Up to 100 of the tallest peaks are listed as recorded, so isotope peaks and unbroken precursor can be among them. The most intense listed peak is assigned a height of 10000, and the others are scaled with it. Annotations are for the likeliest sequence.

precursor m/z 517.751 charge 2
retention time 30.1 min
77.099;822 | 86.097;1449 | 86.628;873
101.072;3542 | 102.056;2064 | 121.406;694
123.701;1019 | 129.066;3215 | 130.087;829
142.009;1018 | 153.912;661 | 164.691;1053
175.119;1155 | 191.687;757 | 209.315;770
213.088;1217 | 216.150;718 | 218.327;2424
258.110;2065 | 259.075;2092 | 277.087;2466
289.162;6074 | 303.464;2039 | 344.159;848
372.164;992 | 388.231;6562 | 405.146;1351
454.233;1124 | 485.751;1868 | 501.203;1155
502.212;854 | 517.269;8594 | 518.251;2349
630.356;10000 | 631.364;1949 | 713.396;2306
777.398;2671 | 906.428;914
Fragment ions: 175.119 y(1), 289.162 y(3), 388.231 y(4), 630.356 y(6), 777.398 y(7), 906.428 y(8), 129.066 b(2), 258.110 b(3), 405.146 b(4), 713.396 y(7)-64, 454.233 b(5)-64, 101.072 a(2), 485.751 p-64^2, 259.075 internal-EM(+15.99)-18, 277.087 internal-EM(+15.99), 86.097 immonium L/I, 102.056 immonium E, 631.364 y(6) M+1
Sequence: GAEM(+15.99)LEVGGR
Reliability: 99%
Mods: oxidation on M4
Cleavages seen: 6 of 9
Protein: tRNA (cytosine(34)-C(5))-methyltransferase (Nsun2, Q9W4M9)
Protein positions: 308-317

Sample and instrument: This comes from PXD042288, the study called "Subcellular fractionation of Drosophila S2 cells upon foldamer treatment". Organism: Drosophila melanogaster. Cells were separated with a subcellular protein fractionation kit with an adapted MNase step, then digested by iST with SP3. Peptides were run on nanoLC C18 with a 50-min gradient and DDA on a Q Exactive HF or Orbitrap Exploris 480. Proteins were cut into peptides with trypsin. Measured on Q Exactive HF (HCD).